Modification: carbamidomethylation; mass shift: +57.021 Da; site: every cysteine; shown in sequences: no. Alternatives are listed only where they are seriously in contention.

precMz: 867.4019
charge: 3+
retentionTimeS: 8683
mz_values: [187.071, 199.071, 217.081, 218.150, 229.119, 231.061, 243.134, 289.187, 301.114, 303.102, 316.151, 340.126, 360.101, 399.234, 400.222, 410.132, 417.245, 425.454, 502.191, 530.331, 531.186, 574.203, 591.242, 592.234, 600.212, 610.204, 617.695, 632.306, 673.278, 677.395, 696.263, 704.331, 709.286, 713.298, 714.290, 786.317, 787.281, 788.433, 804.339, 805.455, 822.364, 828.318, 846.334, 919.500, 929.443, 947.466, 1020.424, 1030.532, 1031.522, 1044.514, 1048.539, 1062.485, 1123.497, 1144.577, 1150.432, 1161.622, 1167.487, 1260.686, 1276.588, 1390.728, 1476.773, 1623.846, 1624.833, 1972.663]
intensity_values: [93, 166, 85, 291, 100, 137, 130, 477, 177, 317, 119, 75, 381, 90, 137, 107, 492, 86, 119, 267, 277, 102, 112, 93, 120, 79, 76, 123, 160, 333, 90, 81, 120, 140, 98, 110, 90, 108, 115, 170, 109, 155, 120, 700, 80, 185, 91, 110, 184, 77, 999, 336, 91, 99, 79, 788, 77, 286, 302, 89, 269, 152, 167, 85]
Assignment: (ac)-MEGNGSIDMFSEVIENQFLQAAK [secure]
PTMs: acetylation on the N-terminus
Error: -3.7 ppm
Matched intensity: 65%
Bond coverage: 15 of 22
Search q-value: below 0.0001
Source protein: Thioredoxin domain-containing protein 9 (Txndc9, A0A9J7EVQ7)
Species: Cricetulus griseus
Ions assigned: 218.150 = y2, 289.187 = y3, 417.245 = y4, 530.331 = y5, 677.395 = y6, 805.455 = y7, 919.500 = y8, 1048.539 = y9, 1161.622 = y10, 1260.686 = y11, 1476.773 = y13, 1623.846 = y14, 303.102 = b2, 531.186 = b5, 846.334 = b8, 399.234 = y4-H2O, 400.222 = y4-NH3, 788.433 = y7-NH3, 1030.532 = y9-H2O, 1031.522 = y9-NH3, 600.212 = b6-H2O, 713.298 = b7-H2O, 828.318 = b8-H2O, 187.071 = int(EG), 199.071 = int(SE-H2O), 217.081 = int(SE), 229.119 = int(ID), 243.134 = int(IE), 301.114 = int(EGN), 316.151 = int(SID)

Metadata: In terms of species, the sample is from Cricetulus griseus. The sample: strain: CHO-K1 (monoclonal antibody producing); material: cells; medium: SFM-II; treatment: 37 °C (no shift). Proteins were cut into peptides with trypsin. Fragmentation: HCD; instrument: Orbitrap Eclipse.